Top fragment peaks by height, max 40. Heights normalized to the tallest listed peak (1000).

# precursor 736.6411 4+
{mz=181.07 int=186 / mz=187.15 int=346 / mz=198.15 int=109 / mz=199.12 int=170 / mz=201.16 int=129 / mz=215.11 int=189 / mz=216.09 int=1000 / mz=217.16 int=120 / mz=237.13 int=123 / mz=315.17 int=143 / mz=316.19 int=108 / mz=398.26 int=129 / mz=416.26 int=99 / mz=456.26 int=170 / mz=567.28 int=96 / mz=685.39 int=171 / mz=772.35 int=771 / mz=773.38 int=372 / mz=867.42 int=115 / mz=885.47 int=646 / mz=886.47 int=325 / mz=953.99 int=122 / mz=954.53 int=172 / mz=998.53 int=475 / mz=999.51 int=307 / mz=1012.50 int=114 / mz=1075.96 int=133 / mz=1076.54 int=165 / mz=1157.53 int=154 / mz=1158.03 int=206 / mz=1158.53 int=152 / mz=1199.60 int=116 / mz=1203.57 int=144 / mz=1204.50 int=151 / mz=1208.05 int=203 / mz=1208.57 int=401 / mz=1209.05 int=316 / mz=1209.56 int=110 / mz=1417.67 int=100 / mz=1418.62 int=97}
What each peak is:
| m/z | ion |
|---|---|
| 456.26 | y4 |
| 685.39 | y6 +TQ |
| 772.35 | y7 +S |
| 885.47 | y8 +I |
| 998.53 | y9 +L |
| 954.53 | y18++ |
| 1075.96 | y20++ +ED |
| 1158.03 | y21++ +Y |
| 1208.57 | y22++ +T |
| 216.09 | b2 +SQ |
| 315.17 | b3 +V |
| 416.26 | b4 +T |
| 201.16 | y2-NH3 |
| 567.28 | y5-NH3 |
| 867.42 | y8-H2O |
| 198.15 | b2-H2O |
| 199.12 | b2-NH3 |
| 398.26 | b4-H2O |
| 1199.60 | y22-NH3++ or y22-H2O++ |
| 773.38 | y7 M+1 |
| 886.47 | y8 M+1 |
| 999.51 | y9 M+1 |
Match: SQVTITYEDGRPVGIDTILISTQHTAK, fairly high
Precursor error: +0.1 ppm | Explained intensity: 68% | Source protein: S-adenosylmethionine synthase (metK, Q10VU5) | Location: 178-204 | Neutral mass: 2942.535 Da | Residues the ladder does not order: S1-Q2, E8-D9, G10-I18, T22-Q23, H24-K27

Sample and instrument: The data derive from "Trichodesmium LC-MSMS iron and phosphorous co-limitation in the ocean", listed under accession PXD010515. The sample was sourced from Trichodesmium erythraeum IMS101. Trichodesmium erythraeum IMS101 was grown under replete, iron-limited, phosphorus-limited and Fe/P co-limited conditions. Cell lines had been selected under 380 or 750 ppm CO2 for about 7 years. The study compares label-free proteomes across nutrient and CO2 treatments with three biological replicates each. Experimental condition: strain: IMS101. The peptides result from digestion with trypsin. Source instrument: Orbitrap Fusion. Low-resolution MS/MS; allow 0.5 m/z on fragment masses.